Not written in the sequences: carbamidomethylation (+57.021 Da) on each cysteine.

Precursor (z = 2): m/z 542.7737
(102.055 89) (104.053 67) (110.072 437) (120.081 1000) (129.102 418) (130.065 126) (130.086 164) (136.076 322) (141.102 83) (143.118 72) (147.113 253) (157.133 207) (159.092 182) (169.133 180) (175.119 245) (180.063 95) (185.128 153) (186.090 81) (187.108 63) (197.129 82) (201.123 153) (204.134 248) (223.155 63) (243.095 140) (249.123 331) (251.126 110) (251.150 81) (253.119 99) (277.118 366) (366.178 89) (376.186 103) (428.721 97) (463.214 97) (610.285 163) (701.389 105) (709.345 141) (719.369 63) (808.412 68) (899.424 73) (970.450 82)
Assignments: [(147.113, "y_1"), (204.134, "y_2"), (463.214, "y_5"), (610.285, "y_6"), (808.412, "y_8"), (277.118, "b_2"), (376.186, "b_3"), (709.345, "b_6"), (129.102, "y_1-H2O"), (130.086, "y_1-NH3"), (187.108, "y_2-NH3"), (249.123, "a_2"), (102.055, "imm(E)"), (120.081, "imm(F)")]
Candidates, best first: {"FEVVFSGDGK": 0.90}
Modified residues: none; Molecular formula: C50H73N11O16; Mass error: +8.4 ppm; Matched intensity: 50%; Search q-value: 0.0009; Measured neutral mass: 1083.533 Da

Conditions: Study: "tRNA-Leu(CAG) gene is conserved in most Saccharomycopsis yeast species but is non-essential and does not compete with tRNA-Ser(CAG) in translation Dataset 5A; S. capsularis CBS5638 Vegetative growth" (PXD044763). Sampled organism(s): Saccharomycopsis capsularis. Protease used: trypsin. What were the spectra measured on? Q Exactive. Multiply charged fragments may be listed at their singly charged m/z, since the data were charge-deconvoluted.